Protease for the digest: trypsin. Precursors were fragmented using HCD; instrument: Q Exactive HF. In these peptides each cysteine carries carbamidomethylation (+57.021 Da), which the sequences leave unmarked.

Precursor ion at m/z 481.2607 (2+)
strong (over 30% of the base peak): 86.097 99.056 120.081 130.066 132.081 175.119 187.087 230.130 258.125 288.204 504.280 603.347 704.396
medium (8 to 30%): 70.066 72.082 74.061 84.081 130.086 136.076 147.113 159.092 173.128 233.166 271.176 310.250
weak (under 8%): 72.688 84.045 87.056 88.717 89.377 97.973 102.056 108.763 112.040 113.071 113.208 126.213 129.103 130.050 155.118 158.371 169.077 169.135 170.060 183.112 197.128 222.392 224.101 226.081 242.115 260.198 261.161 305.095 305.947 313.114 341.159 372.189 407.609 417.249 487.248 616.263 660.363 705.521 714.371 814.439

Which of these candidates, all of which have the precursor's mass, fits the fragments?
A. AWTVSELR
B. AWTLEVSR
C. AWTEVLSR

A

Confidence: very strong, 99%
Peaks accounted for: 704.40 -> y6, 230.13 -> a2, 504.28 -> y4, 258.13 -> b2, 288.20 -> y2, 86.10 -> imm. L/I, 603.35 -> y5, 175.12 -> y1, 159.09 -> imm. W, 72.08 -> imm. V, 271.18 -> y2-NH3, 74.06 -> imm. T, 84.05 -> imm. E-H2O, 341.16 -> b3-H2O, 102.06 -> imm. E, 487.25 -> y4-NH3, 417.25 -> y3